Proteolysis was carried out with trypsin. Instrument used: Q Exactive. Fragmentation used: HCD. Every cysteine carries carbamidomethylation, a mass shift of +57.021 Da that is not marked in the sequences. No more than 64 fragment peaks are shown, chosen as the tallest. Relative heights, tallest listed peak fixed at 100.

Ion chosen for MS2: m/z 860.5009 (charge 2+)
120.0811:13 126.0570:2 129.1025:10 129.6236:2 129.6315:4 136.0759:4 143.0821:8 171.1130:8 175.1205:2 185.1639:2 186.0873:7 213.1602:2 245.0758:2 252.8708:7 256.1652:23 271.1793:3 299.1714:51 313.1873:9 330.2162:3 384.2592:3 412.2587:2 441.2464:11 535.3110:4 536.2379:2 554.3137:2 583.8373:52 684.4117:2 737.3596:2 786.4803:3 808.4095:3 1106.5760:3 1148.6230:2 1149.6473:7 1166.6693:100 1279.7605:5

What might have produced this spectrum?
[Carbamyl]-VIGQIPPWLNGTLLR
Match probability: 0.90

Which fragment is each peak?
1166.67 = y10; 583.84 = y10^2; 299.17 = int. IGQ; 256.17 = b2; 441.25 = b4; 313.19 = b3; 171.11 = int. IG; 143.08 = b1; 1149.65 = y10-NH3; 186.09 = int. GQ; 1279.76 = y11; 535.31 = y9^2; 271.18 = y2-NH3; 384.26 = y3-NH3; 786.48 = y7; 412.26 = int. IGQI; 175.12 = y1

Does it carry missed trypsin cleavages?
No, none.

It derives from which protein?
Uncharacterized protein (NEMVEDRAFT_v1g241065, A7RVX8), residues 24 to 38; the same sequence is also encoded elsewhere (other genes: 1).

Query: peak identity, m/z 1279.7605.
For m/z 1279.7605, the assignment is y11: the last 11 residues (IPPWLNGTLLR), charge 1+.